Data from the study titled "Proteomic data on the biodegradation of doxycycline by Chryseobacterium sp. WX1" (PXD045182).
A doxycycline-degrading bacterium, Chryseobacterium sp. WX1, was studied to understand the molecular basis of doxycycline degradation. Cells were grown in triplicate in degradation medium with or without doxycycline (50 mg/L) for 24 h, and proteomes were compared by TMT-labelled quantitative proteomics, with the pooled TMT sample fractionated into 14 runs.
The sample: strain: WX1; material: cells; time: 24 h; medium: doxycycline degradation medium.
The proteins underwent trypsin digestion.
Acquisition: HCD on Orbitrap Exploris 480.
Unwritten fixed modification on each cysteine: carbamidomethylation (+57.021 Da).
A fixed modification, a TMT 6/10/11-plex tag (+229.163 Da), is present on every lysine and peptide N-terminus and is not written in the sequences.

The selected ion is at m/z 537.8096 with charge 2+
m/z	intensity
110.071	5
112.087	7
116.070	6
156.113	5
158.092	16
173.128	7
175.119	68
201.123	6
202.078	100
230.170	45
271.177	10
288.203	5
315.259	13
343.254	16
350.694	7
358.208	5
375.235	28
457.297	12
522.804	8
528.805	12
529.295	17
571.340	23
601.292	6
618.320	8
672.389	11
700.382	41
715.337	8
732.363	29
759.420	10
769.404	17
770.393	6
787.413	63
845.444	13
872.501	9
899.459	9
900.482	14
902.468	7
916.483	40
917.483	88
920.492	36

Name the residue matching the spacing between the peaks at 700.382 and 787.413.
A residue mass of 87.032, that of serine (S), matches the observed gap of 87.031.

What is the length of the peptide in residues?
The peptide has 7 residues.

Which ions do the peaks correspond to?
175.12 = y1 +R, 288.20 = y2 +I, 375.24 = y3 +S, 618.32 = y5 +NE, 732.36 = y6 +N, 343.25 = b1 +I, 457.30 = b2 +N, 571.34 = b3 +N, 700.38 = b4 +E, 787.41 = b5 +S, 158.09 = y1-NH3, 271.18 = y2-NH3, 358.21 = y3-NH3, 601.29 = y5-NH3, 715.34 = y6-NH3, 769.40 = b5-H2O, 770.39 = b5-NH3, 315.26 = a1, 672.39 = a4, 759.42 = a5, 528.81 = precursor-H2O++, 529.30 = precursor-NH3++, 173.13 = internal SI-CO, 201.12 = internal SI, 112.09 = R-NH3 immonium, 230.17 = cleaved tag

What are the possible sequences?
INNESIR
ID confidence: 0.99

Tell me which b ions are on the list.
b1, b2, b3, b4 and b5.